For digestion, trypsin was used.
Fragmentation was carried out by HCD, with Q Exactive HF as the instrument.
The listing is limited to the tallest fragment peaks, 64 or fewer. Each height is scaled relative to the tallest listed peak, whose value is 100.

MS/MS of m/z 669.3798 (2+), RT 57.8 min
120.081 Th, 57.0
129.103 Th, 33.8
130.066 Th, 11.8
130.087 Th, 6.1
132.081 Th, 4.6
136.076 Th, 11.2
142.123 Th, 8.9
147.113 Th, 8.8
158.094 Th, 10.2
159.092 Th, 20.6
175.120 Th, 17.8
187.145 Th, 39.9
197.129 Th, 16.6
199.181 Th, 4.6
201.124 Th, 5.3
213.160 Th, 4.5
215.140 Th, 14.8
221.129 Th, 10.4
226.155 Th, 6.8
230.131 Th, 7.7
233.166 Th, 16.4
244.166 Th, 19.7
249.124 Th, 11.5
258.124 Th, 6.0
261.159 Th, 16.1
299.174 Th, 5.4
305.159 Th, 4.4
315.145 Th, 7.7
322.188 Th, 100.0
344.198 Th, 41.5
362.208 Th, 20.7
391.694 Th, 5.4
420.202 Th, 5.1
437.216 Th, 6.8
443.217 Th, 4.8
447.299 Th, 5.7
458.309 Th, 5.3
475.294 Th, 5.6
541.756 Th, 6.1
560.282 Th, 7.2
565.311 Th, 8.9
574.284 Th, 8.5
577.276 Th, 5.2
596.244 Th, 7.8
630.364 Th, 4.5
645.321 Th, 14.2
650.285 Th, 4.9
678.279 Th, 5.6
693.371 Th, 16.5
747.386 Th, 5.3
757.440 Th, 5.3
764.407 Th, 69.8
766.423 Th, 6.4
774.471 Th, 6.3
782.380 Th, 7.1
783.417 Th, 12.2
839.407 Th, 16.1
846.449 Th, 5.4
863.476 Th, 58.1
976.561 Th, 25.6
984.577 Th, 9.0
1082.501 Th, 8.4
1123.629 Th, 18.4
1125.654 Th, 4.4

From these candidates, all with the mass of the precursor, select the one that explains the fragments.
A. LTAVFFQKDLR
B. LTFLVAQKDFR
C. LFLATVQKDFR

Option B, LTFLVAQKDFR. Matched ions (b and y): 3 for A, 12 for B and 6 for C.

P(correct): 90%
Explained peaks: 120.081 = immonium F | 158.094 = y1-NH3 | 175.120 = y1 | 187.145 = a2 | 197.129 = b2-H2O | 213.160 = internal LV | 215.140 = b2 | 221.129 = internal TF-CO | 233.166 = internal FL-CO | 249.124 = internal TF | 261.159 = internal FL | 299.174 = internal VAQ | 305.159 = y2-NH3 | 322.188 = y2 | 344.198 = b3-H2O | 362.208 = b3 | 437.216 = y3 | 447.299 = a4 | 475.294 = b4 | 565.311 = y4 | 693.371 = y5 | 747.386 = y6-NH3 | 764.407 = y6 | 846.449 = y7-NH3 | 863.476 = y7 | 976.561 = y8 | 1123.629 = y9